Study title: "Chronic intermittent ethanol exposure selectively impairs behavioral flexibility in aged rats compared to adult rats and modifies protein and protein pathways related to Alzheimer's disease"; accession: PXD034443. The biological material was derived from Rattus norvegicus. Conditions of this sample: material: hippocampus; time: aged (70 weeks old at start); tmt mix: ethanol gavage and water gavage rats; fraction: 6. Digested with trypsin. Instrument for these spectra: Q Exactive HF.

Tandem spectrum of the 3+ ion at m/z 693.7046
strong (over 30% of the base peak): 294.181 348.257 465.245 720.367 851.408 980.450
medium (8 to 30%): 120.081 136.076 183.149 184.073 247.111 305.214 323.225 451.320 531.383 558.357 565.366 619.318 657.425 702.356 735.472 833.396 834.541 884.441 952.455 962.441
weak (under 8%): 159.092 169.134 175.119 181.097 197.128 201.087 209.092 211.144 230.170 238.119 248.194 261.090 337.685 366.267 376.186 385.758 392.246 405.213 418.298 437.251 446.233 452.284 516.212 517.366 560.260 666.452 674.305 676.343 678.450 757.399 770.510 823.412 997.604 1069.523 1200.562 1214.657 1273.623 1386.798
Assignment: [+304.2071]-FIIGVYC[+57.0215]GLTTGFVPM - highly likely, 90%
Formula: C92[13C]7H152N18[15N]2O24S2
Theoretical neutral mass: 2078.0905 Da
Precursor error: +0.7 ppm
Matched intensity: 16%
Bond coverage: 8 of 15
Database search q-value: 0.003
Taxon: Rattus norvegicus
Specificity: one end was not made by the enzyme
Order not shown by the fragments: C7-G8, L9-V14, P15-M16
Interpreted peaks: 247.111 (y2), 452.284 (b1), 565.366 (b2), 678.450 (b3), 735.472 (b4), 834.541 (b5), 997.604 (b6), 1214.657 (b8), 120.081 (F immonium), 136.076 (Y immonium), 305.214 (tag ion)